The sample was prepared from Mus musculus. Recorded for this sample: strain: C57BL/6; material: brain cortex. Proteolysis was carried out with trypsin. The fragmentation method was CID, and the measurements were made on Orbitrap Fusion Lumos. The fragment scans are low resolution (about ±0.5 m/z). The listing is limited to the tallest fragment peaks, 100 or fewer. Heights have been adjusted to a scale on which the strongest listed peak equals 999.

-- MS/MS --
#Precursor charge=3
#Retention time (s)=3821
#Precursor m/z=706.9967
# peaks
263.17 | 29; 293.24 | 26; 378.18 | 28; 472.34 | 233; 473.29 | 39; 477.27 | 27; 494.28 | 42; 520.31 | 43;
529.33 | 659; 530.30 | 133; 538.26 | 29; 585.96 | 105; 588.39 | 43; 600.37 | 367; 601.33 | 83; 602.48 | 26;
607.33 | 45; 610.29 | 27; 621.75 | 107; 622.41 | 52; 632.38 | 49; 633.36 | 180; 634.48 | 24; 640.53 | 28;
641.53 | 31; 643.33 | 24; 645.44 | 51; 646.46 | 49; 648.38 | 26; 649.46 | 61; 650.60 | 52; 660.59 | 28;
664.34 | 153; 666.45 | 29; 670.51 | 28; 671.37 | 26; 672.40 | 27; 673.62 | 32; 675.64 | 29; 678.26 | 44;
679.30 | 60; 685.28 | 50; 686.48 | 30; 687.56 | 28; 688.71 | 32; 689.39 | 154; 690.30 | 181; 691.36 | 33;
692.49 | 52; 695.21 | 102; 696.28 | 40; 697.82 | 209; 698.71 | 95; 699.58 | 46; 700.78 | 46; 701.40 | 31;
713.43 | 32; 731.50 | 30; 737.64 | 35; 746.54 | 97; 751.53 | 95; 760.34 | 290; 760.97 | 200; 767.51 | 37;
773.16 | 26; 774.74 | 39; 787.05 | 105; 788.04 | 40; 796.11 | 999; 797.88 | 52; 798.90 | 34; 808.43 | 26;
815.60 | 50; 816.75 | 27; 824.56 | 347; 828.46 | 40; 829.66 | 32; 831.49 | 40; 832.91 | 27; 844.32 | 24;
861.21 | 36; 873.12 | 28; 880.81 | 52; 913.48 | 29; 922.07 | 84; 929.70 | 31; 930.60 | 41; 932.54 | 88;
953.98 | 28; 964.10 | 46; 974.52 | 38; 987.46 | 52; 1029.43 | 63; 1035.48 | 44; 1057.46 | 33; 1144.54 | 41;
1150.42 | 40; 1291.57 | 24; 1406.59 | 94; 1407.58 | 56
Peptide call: EHINLGC(+47.98)DVDFDIAGPSIR
How sure: 0.85
Mods: trioxidation on C7
Theoretical neutral mass: 2117.9688 Da
Precursor mass error: -0.2 ppm
Explained intensity: 51%
From protein: Non-selective voltage-gated ion channel VDAC1 (Vdac1, Q60932)
Organism: Mus musculus
Peaks accounted for:
- y4, 472.34
- y4+i, 473.29
- b4-17, 477.27
- b4, 494.28
- y5, 529.33
- y5+i, 530.30
- y6, 600.37
- y6+i, 601.33
- b5, 607.33
- b6, 664.34
- b12-18(2+) or b12-17(2+), 695.21
- y7, 713.43
- b13-18(2+), 751.53
- b13(2+), 760.34
- b14-18(2+), 787.05
- b14(2+), 796.11
- b15(2+), 824.56
- y8, 828.46
- b9, 1029.43
- b10, 1144.54
- b11, 1291.57
- b12, 1406.59
- b12+i, 1407.58